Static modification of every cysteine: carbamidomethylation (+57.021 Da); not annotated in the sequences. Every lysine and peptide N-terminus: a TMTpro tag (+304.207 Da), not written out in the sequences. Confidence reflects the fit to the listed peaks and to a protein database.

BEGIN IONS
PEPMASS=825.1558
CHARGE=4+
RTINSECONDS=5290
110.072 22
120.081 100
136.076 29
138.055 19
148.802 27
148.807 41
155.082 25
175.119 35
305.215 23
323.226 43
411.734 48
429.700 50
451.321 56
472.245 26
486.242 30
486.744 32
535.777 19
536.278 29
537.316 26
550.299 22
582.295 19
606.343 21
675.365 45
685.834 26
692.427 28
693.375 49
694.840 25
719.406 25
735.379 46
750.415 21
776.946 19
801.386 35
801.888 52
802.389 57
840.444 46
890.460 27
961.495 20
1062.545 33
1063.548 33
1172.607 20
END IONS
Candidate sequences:
1) DAHDDIVTSEVDFTSEAVTAAETTEALR | 0.90
Elemental formula: C133[13C]7H222N34[15N]2O55; Mass error: +2.5 ppm; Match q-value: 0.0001; Organism: Mus musculus; Observed mass: 3296.594 Da; Order taken from the database: D1-D5, T8-D12, F13-V18, A21-L27
Peak identities:
H immonium	110.072
F immonium	120.081
y1	175.119
cleaved tag	305.215
b5(2+)	429.700
y9-18(2+)	472.245
b6(2+)	486.242
b6(2+)+i	486.744
b7(2+)	535.777
b12(2+)	801.386
b12(2+)+i	801.888
y7-17	802.389
y8	890.460
y9	961.495
y10	1062.545
y10+i	1063.548

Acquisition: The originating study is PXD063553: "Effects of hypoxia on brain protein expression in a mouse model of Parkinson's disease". The sample was prepared from Mus musculus. Recorded for this sample: strain: C57BL/6J; material: substantia nigra; extract: phosphopeptide enrichment (Fe-NTA); method: TMTpro multiplex, Orbitrap LC-MS/MS; mixed conditions: alpha-synuclein monomer or preformed fibril injection, normoxia (21% oxygen) or hypoxia (11% oxygen). The protease used was trypsin. Fragmentation was done with HCD.